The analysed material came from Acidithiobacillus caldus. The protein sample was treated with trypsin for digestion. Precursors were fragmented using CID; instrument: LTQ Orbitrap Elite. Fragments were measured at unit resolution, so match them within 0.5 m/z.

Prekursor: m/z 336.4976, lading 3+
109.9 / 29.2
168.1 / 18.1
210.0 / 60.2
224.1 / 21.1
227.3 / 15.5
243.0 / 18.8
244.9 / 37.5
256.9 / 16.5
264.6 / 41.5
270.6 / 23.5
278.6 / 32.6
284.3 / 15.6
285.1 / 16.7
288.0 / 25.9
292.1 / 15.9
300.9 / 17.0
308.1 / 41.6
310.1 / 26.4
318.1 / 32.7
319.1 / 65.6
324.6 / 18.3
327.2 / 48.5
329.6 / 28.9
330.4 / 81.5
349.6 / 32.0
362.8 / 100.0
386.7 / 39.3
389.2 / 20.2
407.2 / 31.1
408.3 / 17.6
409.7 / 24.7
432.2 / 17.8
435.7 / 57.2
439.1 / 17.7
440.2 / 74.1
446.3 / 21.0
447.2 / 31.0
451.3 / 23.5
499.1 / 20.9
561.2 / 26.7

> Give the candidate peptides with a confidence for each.
HFFEHYK (confident, 98%)

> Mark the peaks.
y3^2 at 224.1; b2 at 285.1; y2-H2O at 292.1; y2 at 310.1; b5^2 at 349.6; b3 at 432.2; y6^2 at 435.7; y3 at 447.2; b4 at 561.2

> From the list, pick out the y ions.
y2, y3 and y6.